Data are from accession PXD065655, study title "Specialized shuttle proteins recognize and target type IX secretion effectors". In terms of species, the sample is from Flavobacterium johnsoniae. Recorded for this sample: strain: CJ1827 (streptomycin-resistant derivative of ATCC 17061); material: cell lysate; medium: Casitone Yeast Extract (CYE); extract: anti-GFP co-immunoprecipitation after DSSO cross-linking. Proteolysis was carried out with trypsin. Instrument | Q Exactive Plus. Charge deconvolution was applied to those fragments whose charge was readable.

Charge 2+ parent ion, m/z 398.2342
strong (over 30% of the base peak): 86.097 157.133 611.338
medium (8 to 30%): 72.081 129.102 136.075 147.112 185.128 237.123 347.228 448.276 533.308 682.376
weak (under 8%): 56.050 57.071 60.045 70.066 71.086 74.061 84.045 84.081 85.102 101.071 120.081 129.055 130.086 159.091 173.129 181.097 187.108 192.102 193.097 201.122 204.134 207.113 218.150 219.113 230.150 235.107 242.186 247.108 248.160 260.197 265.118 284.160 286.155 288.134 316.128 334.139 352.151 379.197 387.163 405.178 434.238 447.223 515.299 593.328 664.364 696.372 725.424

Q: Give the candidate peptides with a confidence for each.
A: LAYTSLK
Confidence in the match: secure, 99%
Lower-ranked matches: n/a

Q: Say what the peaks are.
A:
ion	m/z
y1	147.112
y2	260.197
y3	347.228
y4	448.276
y5	611.338
y6	682.376
b2	185.128
y1-H2O	129.102
y1-NH3	130.086
y2-H2O	242.186
y5-H2O	593.328
y6-H2O	664.364
a2	157.133
internal SL-CO	173.129
internal SL	201.122
internal AY-CO	207.113
internal AY	235.107
internal YT-CO	237.123
internal YT-H2O	247.108
internal YT	265.118
internal YTS-H2O	334.139
internal YTS	352.151
immonium S	60.045
immonium T	74.061
immonium K-NH3	84.081
immonium L/I	86.097
immonium Y	136.075

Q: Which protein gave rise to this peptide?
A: prolyl oligopeptidase (SAMN05444388_102614, A0A1M5JMP6), residues 328 to 334.

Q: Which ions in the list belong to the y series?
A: y1, y2, y3, y4, y5 and y6.

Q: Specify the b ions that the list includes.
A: b2.